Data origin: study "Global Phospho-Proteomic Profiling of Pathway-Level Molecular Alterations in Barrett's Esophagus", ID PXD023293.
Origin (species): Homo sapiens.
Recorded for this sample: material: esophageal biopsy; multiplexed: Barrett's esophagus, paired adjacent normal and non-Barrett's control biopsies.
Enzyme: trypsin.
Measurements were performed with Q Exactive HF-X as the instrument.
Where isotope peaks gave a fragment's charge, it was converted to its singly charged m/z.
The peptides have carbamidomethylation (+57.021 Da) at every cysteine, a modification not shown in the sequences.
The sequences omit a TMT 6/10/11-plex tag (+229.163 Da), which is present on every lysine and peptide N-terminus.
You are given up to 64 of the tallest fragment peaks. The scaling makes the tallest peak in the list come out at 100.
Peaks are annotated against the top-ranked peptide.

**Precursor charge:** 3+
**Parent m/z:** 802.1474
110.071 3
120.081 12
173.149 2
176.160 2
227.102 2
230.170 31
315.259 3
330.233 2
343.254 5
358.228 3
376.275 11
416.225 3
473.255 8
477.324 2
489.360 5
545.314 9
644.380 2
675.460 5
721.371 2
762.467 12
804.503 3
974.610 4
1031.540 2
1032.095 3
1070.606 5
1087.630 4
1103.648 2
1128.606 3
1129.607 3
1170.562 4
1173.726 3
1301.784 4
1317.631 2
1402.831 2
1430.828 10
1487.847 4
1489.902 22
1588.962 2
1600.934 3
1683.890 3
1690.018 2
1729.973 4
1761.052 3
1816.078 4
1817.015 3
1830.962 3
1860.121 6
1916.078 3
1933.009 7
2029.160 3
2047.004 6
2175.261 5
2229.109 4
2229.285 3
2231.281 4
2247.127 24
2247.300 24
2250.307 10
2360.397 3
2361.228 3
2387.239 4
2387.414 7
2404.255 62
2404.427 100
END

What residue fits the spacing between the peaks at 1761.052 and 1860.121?
gap=99.069; residue=valine (V); residue mass=99.068

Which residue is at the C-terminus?
K, that is, lysine.

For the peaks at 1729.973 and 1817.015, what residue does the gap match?
Taking the difference yields 87.042, in agreement with serine (S), residue mass 87.032.

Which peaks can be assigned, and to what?
376.275 y1 +K; 489.360 y2 +L; 675.460 y4 +SV; 804.503 y5 +E; 974.610 y7 +GL; 1103.648 y8 +E; 1588.962 y10 +KQ; 1690.018 y11 +T; 1761.052 y12 +A; 1860.121 y13 +V; 343.254 b1 +L; 545.314 b3 +SD; 644.380 b4 +V; 1173.726 b7 +ATK; 1301.784 b8 +Q; 1430.828 b9 +E; 1487.847 b10 +G; 1600.934 b11 +L; 1729.973 b12 +E; 1817.015 b13 +S; 1916.078 b14 +V; 2029.160 b15 +L; 315.259 a1; 1402.831 a9; 2404.427 parent; 230.170 whole tag

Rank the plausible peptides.
LSDVATKQEGLESVLK (99%)

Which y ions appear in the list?
y1, y2, y4, y5, y7, y8, y10, y11, y12 and y13.

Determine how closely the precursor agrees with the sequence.
The computed m/z is 802.1471; the error is therefore +0.4 ppm.

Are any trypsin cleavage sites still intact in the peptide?
Total missed: 1 (after K7).